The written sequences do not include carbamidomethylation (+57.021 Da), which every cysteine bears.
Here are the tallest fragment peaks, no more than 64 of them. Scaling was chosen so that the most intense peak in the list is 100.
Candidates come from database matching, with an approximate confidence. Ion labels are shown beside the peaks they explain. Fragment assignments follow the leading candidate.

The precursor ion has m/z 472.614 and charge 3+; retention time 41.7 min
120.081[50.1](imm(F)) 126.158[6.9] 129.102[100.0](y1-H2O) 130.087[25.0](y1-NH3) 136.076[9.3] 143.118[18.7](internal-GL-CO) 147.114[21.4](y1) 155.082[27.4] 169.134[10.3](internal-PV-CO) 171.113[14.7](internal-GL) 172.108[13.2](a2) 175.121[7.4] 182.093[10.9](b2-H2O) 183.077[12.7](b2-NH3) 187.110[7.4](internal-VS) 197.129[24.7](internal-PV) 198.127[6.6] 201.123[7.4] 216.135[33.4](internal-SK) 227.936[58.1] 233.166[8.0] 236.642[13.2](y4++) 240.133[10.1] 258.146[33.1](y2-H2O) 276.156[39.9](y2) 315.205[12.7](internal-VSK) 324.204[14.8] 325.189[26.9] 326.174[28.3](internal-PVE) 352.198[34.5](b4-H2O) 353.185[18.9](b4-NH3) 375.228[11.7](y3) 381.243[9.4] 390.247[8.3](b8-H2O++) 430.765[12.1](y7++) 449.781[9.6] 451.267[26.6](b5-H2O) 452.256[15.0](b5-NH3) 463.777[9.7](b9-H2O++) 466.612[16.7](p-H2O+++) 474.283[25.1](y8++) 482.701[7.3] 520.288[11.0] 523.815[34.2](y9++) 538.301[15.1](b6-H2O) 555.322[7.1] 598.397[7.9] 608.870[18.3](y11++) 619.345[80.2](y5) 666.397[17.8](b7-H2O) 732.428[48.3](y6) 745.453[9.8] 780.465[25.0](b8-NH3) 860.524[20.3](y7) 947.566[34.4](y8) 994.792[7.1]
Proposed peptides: {"QAGLVSKIFPVEK": "firm"}
Formula: C66H110N16O18
Theoretical neutral mass: 1414.8184 Da
Matched intensity: 79%
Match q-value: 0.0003
Observed mass: 1414.820 Da
Order not shown by the fragments: Q1-A2, G3-L4

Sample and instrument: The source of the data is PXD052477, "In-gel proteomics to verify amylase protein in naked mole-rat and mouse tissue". The study covers Mus musculus and Heterocephalus glaber. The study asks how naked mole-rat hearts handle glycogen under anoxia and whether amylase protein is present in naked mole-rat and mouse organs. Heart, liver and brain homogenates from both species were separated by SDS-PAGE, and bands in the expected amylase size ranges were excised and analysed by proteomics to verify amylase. Digestion was done with trypsin. Fragment spectra were generated by HCD and measured on Orbitrap Exploris 480.